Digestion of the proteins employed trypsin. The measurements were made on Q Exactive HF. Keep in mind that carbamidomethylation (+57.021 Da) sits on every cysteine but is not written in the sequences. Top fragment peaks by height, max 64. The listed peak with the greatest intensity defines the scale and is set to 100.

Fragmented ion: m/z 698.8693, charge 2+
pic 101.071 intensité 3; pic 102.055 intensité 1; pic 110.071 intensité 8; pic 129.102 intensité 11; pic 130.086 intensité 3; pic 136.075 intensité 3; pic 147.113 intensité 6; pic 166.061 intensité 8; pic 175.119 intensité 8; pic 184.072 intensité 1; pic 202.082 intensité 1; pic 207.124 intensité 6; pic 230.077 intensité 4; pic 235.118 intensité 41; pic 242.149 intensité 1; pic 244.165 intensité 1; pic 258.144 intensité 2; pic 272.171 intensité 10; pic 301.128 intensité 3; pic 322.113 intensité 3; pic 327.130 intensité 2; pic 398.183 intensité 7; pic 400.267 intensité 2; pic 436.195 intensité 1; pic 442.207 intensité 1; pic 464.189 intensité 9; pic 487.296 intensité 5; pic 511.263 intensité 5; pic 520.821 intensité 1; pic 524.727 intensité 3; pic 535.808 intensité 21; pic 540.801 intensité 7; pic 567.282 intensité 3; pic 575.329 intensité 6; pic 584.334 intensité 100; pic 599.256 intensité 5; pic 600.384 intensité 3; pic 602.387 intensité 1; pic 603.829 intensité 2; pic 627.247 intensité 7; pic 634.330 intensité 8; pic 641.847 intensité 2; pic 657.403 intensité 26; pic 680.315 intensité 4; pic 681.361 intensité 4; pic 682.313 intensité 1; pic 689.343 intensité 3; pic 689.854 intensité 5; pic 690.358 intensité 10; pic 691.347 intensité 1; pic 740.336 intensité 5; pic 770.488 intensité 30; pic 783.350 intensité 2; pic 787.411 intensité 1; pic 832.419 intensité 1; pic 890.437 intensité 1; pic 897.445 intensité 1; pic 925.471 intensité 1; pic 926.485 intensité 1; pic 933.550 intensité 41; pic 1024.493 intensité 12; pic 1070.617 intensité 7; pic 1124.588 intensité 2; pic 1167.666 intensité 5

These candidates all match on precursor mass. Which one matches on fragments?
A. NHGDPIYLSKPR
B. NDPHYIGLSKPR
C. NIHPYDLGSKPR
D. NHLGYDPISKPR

Candidate B, NDPHYIGLSKPR.

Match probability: 0.99
Marked peaks: 110.071: imm(H); 136.075: imm(Y); 175.119: y1; 202.082: a2; 207.124: int PH-CO; 230.077: b2; 235.118: int PH; 258.144: int GLS; 272.171: y2; 301.128: int HY; 327.130: b3; 398.183: int PHY; 400.267: y3; 436.195: a4; 464.189: b4; 487.296: y4; 511.263: int PHYI; 535.808: y9^2; 575.329: y10-H2O^2; 584.334: y10^2; 599.256: a5; 600.384: y5; 627.247: b5; 641.847: y11^2; 657.403: y6; 690.358: p-NH3^2; 740.336: b6; 770.488: y7; 933.550: y8; 1070.617: y9; 1167.666: y10